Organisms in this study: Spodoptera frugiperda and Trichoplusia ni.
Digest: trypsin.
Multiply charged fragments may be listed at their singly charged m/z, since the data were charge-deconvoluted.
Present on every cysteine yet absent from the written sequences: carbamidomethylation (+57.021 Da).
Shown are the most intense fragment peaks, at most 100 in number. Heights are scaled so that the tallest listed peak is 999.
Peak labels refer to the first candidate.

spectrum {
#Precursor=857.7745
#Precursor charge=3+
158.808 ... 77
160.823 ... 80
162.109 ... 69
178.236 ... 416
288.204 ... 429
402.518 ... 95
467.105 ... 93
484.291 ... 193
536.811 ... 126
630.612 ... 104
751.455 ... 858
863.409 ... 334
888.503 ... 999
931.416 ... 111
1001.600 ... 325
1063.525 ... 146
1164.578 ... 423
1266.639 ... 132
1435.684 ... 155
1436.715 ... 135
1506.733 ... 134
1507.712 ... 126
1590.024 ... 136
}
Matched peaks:
288.20  y2+ +LR
863.41  y7+
1063.53  y9+ +TV
1164.58  y10+ +T
484.29  b4+
751.46  b7+ +APV
888.50  b8+ +H
1001.60  b9+ +L
536.81  b10++ +A
1506.73  y14-CH4SO+
Leading candidate: RVLDAPVHLASM[Oxidation]TTTVTETEDLR
Assignment confidence: good, 90%
Alternative assignments: none in contention
Modified residues: oxidation on M12; Formula: C108H183N31O39S; Mass error: +0.3 ppm; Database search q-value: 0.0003; Organism: Trichoplusia ni